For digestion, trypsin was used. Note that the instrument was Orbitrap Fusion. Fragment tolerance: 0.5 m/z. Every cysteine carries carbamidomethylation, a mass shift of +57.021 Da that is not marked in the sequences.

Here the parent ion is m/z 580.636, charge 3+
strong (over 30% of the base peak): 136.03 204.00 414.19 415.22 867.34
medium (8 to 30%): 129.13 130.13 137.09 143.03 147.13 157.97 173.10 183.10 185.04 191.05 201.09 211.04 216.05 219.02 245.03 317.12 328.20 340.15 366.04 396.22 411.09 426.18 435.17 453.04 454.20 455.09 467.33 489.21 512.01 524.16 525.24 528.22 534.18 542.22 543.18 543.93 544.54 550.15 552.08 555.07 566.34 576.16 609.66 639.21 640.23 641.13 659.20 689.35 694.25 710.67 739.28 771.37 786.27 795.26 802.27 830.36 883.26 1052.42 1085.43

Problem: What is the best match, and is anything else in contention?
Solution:
1. FATTHLDSPDLQPLGK, very high

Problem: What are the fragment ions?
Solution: {"y4+": 414.19, "y2+": 204.00, "y4+ isotope": 415.22, "y8+": 867.34, "a2+": 191.05, "y5-NH3+": 525.24, "y1+": 147.13, "b2+": 219.02, "y3+": 317.12, "b7+": 786.27, "b10++": 543.18, "y10-NH3+": 1052.42, "y5+": 542.22, "b10+": 1085.43, "y6++": 328.20, "y4-H2O+": 396.22, "b10-H2O++": 534.18}

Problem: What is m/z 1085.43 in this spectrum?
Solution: m/z 1085.43 corresponds to b10+, i.e. the first 10 residues (FATTHLDSPD), charge 1+.

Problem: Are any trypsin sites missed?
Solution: None.